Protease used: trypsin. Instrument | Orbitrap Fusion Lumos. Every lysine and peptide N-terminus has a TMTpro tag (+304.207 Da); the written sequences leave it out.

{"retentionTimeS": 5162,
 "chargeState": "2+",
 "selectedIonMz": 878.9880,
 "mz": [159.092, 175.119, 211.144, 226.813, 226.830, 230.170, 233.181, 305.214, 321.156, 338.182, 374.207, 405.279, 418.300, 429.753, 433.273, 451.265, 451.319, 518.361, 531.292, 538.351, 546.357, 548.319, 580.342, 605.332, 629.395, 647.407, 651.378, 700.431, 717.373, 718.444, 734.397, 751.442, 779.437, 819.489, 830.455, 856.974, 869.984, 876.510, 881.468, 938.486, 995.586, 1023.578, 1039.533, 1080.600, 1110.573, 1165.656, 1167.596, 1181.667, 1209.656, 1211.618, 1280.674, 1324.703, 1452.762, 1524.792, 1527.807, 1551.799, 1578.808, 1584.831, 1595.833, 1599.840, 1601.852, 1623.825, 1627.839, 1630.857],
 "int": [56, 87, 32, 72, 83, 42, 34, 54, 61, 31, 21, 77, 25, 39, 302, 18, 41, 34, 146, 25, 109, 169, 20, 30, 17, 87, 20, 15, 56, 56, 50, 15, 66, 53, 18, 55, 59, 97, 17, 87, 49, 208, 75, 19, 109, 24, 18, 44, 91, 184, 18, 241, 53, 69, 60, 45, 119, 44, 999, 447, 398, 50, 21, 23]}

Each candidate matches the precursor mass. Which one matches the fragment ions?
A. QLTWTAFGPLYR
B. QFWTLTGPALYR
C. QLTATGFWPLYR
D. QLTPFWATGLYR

Choice C (QLTATGFWPLYR). Match counts for b and y ions: 12 for A, 6 for B, 19 for C and 9 for D.

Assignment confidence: near certain
What each peak is:
m/z 159.092: imm. W
m/z 175.119: y1
m/z 211.144: int. PL
m/z 305.214: cleaved tag
m/z 321.156: y2-NH3
m/z 338.182: y2
m/z 374.207: int. PLY
m/z 405.279: a1
m/z 433.273: b1
m/z 451.265: y3
m/z 518.361: a2
m/z 531.292: y4-NH3
m/z 546.357: b2
m/z 548.319: y4
m/z 629.395: b3-H2O
m/z 647.407: b3
m/z 700.431: b4-H2O
m/z 717.373: y5-NH3
m/z 718.444: b4
m/z 734.397: y5
m/z 819.489: b5
m/z 869.984: precursor-H2O²⁺
m/z 876.510: b6
m/z 881.468: y6
m/z 938.486: y7
m/z 995.586: a7
m/z 1023.578: b7
m/z 1039.533: y8
m/z 1110.573: y9
m/z 1181.667: a8
m/z 1209.656: b8
m/z 1211.618: y10
m/z 1324.703: y11